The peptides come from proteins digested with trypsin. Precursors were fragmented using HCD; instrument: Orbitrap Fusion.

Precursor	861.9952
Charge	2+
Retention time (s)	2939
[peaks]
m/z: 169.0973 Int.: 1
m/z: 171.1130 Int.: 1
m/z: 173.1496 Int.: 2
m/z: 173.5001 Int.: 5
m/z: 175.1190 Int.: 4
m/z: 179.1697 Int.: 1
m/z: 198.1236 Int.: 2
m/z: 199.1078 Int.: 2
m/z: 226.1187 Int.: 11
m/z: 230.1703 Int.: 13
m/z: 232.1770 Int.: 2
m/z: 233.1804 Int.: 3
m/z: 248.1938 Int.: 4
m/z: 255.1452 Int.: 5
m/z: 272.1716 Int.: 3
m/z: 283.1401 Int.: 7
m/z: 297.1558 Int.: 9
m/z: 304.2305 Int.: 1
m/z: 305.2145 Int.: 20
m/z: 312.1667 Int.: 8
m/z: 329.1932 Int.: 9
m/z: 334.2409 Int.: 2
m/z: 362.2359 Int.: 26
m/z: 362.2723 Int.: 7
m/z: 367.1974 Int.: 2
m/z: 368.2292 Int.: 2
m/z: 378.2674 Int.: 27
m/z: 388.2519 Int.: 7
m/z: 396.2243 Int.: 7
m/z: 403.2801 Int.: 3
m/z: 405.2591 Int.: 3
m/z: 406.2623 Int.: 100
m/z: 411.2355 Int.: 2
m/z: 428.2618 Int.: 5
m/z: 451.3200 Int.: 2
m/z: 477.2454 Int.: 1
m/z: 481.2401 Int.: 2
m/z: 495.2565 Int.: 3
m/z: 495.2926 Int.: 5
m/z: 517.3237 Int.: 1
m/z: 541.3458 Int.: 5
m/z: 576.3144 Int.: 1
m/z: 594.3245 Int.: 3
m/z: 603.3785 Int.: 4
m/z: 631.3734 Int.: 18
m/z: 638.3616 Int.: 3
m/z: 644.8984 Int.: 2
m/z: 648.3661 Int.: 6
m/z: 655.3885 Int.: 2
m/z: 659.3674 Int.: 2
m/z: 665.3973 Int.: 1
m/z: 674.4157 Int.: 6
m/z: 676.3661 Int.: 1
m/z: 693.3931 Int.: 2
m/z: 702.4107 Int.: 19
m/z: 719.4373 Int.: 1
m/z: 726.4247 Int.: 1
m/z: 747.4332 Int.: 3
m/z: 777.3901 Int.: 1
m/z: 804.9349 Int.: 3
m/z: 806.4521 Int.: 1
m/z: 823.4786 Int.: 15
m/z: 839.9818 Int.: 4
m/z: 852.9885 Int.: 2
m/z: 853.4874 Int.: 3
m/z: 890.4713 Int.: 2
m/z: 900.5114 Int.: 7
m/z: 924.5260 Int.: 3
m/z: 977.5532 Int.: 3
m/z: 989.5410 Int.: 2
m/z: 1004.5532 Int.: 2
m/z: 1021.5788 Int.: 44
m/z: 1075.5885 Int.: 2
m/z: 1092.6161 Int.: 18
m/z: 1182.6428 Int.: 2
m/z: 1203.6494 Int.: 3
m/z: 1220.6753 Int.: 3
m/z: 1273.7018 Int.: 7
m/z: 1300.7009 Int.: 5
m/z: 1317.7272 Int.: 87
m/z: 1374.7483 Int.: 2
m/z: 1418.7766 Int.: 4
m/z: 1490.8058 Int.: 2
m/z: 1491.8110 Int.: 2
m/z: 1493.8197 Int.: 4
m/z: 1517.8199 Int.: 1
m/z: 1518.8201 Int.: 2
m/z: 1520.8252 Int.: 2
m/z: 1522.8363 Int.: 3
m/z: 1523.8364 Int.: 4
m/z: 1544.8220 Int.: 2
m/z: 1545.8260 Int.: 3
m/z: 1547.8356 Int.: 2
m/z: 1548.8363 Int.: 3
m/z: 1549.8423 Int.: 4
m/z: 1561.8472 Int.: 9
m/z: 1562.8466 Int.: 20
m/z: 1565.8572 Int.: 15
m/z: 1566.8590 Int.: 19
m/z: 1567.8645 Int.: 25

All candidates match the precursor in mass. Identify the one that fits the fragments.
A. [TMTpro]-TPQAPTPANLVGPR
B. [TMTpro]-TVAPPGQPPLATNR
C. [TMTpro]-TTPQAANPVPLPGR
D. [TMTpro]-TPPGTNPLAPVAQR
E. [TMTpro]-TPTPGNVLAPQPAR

A.

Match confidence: 99%
Annotation: 175.1190 y1, 272.1716 y2, 329.1932 y3, 428.2618 y4, 541.3458 y5, 655.3885 y6, 726.4247 y7, 823.4786 y8, 924.5260 y9, 1021.5788 y10, 1092.6161 y11, 1220.6753 y12, 1317.7272 y13, 659.3674 y13(2+), 406.2623 b1, 631.3734 b3, 702.4107 b4, 900.5114 b6, 1182.6428 b9, 255.1452 y2-NH3, 312.1667 y3-NH3, 411.2355 y4-NH3, 638.3616 y6-NH3, 806.4521 y8-NH3, 1004.5532 y10-NH3, 1075.5885 y11-NH3, 1203.6494 y12-NH3, 1300.7009 y13-NH3, 378.2674 a1, 603.3785 a3, 674.4157 a4, 852.9885 precursor-H2O(2+), 853.4874 precursor-NH3(2+), 169.0973 internal AP, 171.1130 internal PT-CO, 198.1236 internal PQ-CO, 199.1078 internal PT, 226.1187 internal PQ, 283.1401 internal PAN, 297.1558 internal PQA, 367.1974 internal APTP, 396.2243 internal PANL, 481.2401 internal PTPAN, 495.2565 internal PQAPT, 495.2926 internal PANLV, 594.3245 internal PTPANL, 305.2145 tag ion